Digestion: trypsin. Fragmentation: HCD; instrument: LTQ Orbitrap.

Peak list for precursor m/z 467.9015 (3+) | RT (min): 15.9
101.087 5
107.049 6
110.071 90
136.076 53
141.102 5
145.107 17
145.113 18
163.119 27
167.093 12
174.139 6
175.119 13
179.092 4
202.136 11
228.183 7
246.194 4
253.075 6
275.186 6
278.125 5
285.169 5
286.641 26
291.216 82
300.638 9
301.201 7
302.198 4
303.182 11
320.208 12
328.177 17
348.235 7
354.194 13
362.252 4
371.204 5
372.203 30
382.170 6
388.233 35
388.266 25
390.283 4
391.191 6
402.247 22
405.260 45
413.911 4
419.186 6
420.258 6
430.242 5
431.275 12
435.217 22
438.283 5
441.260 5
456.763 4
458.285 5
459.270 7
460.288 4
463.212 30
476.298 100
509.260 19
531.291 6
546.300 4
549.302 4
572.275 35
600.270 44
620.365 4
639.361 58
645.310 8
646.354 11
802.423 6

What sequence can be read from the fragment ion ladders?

With a charge of 3+, the precursor at m/z 467.9015 amounts to 1400.683 Da as a neutral molecule.

Take water plus a proton (19.018) as the start and read the y series from the C-terminus:
y1 291.216: +272.198 = K(+144.10)
y2 405.260: +114.044 = N
y3 476.298: +71.038 = A
y4 639.361: +163.063 = Y
y5 802.423: +163.062 = Y
Delta mass, final y ion to intact peptide (MH+): 599.27 = a stretch of undetermined residues

b fragments, read from the N-terminus, starting with one proton (1.007):
b2 303.182: +302.175 = perhaps A + S, or G + T, after taking off the terminal +144.10 (order unknown)
b3 463.212: +160.030 = C(+57.02)
b4 600.270: +137.058 = H

The steps fix (302.175 Da)C[Carbamidomethyl]HYYANK[iTRAQ4plex], where a mass stands for residues that they leave open.

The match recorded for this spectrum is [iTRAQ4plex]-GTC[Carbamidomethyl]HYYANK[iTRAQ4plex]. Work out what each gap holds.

The gap of 302.175 is [iTRAQ4plex]-GT, calculated 302.171.
The whole peptide comes to 1400.675 Da, against 1400.683 measured.

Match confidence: good
Peak labels: y1+ (291.216) | y2+ (405.260) | y3+ (476.298) | y4+ (639.361) | y5+ (802.423) | b2+ (303.182) | b3+ (463.212) | b4+ (600.270) | b4++ (300.638) | b5++ (382.170) | y2-NH3+ (388.233) | y3-H2O+ (458.285) | y3-NH3+ (459.270) | b2-H2O+ (285.169) | a1+ (174.139) | a2+ (275.186) | a3+ (435.217) | a4+ (572.275) | imm. H (110.071) | imm. Y (136.076)